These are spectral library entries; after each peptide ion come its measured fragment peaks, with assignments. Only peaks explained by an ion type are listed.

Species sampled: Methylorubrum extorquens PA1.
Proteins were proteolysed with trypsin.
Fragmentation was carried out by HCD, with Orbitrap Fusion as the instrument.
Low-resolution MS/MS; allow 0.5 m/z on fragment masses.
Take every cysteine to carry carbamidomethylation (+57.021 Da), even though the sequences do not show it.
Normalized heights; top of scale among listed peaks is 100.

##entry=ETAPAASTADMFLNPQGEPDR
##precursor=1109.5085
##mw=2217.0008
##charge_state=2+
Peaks
175.12/19 "y1"
387.17/48 "y3"
452.21/14 "b5-H2O"
573.20/14 "y5"
798.42/100 "y7"
912.55/64 "y8"
913.36/13 "y8 iso1"
1025.63/32 "y9"
1172.68/26 "y10"
1303.68/19 "y11"
1418.72/12 "y12"
1419.75/13 "y12 iso1"
1677.82/21 "y15"
Confidence: 0.99

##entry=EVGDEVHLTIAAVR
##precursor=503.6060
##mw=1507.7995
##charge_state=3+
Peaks
175.17/8 "y1"
201.15/27 "a2"
211.07/19 "b2-H2O"
274.21/9 "y2"
345.13/16 "y3"
416.24/30 "y4"
440.84/63 "y8++"
490.36/14 "y9++"
529.37/17 "y5"
538.30/10 "b10-H2O++"
545.95/19 "y10-H2O++"
554.93/9 "y10++"
612.39/9 "y11++ or y6-H2O"
630.44/41 "y6"
641.08/100 "y12++"
743.48/32 "y7"
744.58/14 "y7 iso1"
880.55/21 "y8"
881.57/6 "y8 iso1"
Confidence: 0.99

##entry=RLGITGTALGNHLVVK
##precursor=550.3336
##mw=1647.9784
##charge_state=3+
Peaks
129.18/57 "a1 or y1-H2O"
147.20/29 "y1"
327.13/23 "b3 or y3-H2O"
440.15/50 "y8++ or b4"
470.83/38 "b10++"
596.54/100 "b12++"
598.26/24 "b6"
653.21/70 "b13++"
699.37/29 "b7"
702.88/64 "b14++"
751.95/50 "b15++"
766.54/59 "y7"
770.43/100 "b8"
771.57/49 "b8 iso1"
Confidence: 0.99

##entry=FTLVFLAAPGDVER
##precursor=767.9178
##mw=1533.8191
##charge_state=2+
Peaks
175.16/12 "y1"
249.19/14 "b2"
362.14/21 "b3"
403.21/24 "y3"
404.27/6 "y3 iso1"
433.38/9 "a4"
443.33/12 "b4-H2O"
587.44/6 "y11++"
590.31/13 "b5-H2O"
672.43/100 "y6"
673.47/14 "y6 iso1"
743.51/56 "y7"
744.42/20 "y7 iso1"
814.48/80 "y8"
815.63/16 "y8 iso1"
845.56/17 "b8-H2O"
927.54/36 "y9"
928.52/12 "y9 iso1"
1074.64/42 "y10"
1075.68/17 "y10 iso1"
Confidence: 0.99